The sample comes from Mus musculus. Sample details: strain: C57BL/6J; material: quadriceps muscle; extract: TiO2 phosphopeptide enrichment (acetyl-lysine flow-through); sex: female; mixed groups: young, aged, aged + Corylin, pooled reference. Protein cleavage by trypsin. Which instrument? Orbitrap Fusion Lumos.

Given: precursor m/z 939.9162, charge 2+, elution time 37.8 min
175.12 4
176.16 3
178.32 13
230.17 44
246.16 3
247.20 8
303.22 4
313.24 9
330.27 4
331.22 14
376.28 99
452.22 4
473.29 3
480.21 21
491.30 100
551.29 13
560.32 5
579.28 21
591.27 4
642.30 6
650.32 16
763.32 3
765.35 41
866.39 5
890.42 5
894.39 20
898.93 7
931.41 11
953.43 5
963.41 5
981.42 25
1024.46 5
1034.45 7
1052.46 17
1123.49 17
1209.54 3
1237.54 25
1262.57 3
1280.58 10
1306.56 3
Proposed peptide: [+229.1629]-TC[+45.9877]VADESAANC[+47.9847]DK[+229.1629] (confidence 90%)
Mods: a TMT 6/10/11-plex tag on the N-terminus, methylthio (MMTS) blocking on C2, trioxidation on C11 and a TMT 6/10/11-plex tag on K13
Calculated monoisotopic mass: 1877.8211 Da
Precursor error: -1.7 ppm
Bonds covered: 12 of 12
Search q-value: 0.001
Protein match: Albumin (Alb, P07724)
Location: 76-88
Protein's organism: Mus musculus
Identified fragments:
175.12 4 unassigned
176.16 3 unassigned
178.32 13 unassigned
230.17 44 tag ion
246.16 3 unassigned
247.20 8 unassigned
303.22 4 a1
313.24 9 unassigned
330.27 4 unassigned
331.22 14 b1
376.28 99 y1
452.22 4 a2
473.29 3 y2-H2O
480.21 21 b2
491.30 100 y2
551.29 13 a3
560.32 5 unassigned
579.28 21 b3
591.27 4 unassigned
642.30 6 y3
650.32 16 b4
763.32 3 unassigned
765.35 41 b5
866.39 5 a6
890.42 5 unassigned
894.39 20 b6
898.93 7 unassigned
931.41 11 parent-NH3++
953.43 5 a7
963.41 5 b7-H2O
981.42 25 b7
1024.46 5 a8
1034.45 7 b8-H2O
1052.46 17 b8
1123.49 17 b9
1209.54 3 a10
1237.54 25 b10
1262.57 3 unassigned
1280.58 10 unassigned
1306.56 3 unassigned